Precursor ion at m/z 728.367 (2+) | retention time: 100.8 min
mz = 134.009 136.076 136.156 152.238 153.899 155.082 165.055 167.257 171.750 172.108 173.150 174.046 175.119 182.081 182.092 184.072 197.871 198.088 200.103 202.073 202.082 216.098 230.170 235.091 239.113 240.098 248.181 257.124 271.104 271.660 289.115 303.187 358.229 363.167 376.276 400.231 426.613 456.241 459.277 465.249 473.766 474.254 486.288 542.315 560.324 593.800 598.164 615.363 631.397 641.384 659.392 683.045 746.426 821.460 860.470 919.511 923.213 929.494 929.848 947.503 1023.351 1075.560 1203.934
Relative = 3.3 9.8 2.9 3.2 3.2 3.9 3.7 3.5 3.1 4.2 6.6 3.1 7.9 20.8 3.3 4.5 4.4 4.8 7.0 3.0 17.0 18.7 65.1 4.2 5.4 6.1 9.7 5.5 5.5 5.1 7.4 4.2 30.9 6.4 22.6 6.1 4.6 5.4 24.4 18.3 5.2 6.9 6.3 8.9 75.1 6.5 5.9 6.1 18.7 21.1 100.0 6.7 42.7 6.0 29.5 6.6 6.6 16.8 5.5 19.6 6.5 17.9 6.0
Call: [+229.1629]-QTTVSNSQQAY
Confidence in the match: 0.99
Elemental formula: C58[13C]4H99N16[15N]O23; Bond coverage: 9 of 10; From protein: 14-3-3 protein beta/alpha (YWHAB, P31946); Residues: 141-151; Residues the ladder does not order: Q9-A10
What each peak is: 136.076 is imm. Y, 172.108 is int QA-CO, 182.081 is y1, 184.072 is int SN-H2O, 198.088 is int SQ-H2O, 200.103 is int QA, 202.082 is int SN, 216.098 is int SQ, 230.170 is cleaved tag, 257.124 is int QQ, 271.104 is int SNS-H2O, 289.115 is int SNS, 358.229 is b1, 363.167 is y3-H2O, 459.277 is b2, 542.315 is b3-H2O, 560.324 is b3, 631.397 is a4, 641.384 is b4-H2O, 659.392 is b4, 746.426 is b5, 860.470 is b6, 919.511 is a7, 929.494 is b7-H2O, 947.503 is b7, 1075.560 is b8

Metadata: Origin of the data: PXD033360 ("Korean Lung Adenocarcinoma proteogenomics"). Organism(s): Homo sapiens. Recorded for this sample: material: lung tissue; clinical group: never-smoker lung adenocarcinoma without EGFR or ALK alteration; extract: tryptic peptides, high-pH reversed-phase fraction, global proteome; fraction: 19. The digesting enzyme was trypsin. Acquired on Q Exactive with HCD.